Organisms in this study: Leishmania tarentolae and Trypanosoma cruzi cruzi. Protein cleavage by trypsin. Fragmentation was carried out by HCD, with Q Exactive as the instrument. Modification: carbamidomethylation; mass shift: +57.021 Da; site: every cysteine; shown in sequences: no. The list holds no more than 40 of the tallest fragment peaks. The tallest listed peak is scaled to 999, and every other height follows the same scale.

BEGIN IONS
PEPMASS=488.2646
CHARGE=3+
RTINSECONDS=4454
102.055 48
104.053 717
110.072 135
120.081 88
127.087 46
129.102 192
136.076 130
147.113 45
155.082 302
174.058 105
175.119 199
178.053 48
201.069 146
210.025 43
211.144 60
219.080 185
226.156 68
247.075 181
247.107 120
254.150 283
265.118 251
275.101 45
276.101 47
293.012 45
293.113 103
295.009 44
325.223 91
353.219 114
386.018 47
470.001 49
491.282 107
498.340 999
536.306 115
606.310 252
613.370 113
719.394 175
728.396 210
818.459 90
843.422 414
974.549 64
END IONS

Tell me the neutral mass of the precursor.
First m/z − 1.00728, then × 3: 1461.772 Da.

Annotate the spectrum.
147.113 [y1]; 491.282 [y4]; 606.310 [y5]; 719.394 [y6]; 818.459 [y7]; 974.549 [y9]; 536.306 [y10++]; 293.113 [b2]; 129.102 [y1-H2O]; 275.101 [b2-H2O]; 102.055 [a1]; 265.118 [a2]; 254.150 [internal VPG]; 353.219 [internal VPGV]; 136.076 [imm. Y]

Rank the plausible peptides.
1) EYVPGVVLN(+0.98)SKEK: 0.99

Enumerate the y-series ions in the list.
y1, y4, y5, y6, y7, y9 and y10.

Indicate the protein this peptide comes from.
Uncharacterized protein (LtaPh_2624200, A0A640KK23, Leishmania tarentolae), residues 45 to 57.